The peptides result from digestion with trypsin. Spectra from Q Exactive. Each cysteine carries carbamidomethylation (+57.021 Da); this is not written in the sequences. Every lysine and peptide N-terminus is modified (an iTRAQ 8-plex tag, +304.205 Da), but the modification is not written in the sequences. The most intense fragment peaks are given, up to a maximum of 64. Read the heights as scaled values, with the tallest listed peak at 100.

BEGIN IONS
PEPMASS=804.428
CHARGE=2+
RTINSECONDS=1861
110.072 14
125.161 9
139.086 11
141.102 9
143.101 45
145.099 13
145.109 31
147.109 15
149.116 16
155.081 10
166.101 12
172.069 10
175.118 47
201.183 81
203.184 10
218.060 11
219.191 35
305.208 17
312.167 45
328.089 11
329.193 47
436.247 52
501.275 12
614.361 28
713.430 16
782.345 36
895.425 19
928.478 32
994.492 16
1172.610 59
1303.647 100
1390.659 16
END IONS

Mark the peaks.
175.118,y_1 +R
329.193,y_3 +PG
501.275,y_5 +AT
614.361,y_6 +I
713.430,y_7 +V
1172.610,y_11
436.247,b_1 +M
782.345,b_4 +GCE
895.425,b_5 +I
994.492,b_6 +V
312.167,y_3-NH3
155.081,int PG
218.060,int GC

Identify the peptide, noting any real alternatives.
MGCEIVIATPGR - 99%

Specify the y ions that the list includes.
y1, y3, y5, y6, y7 and y11.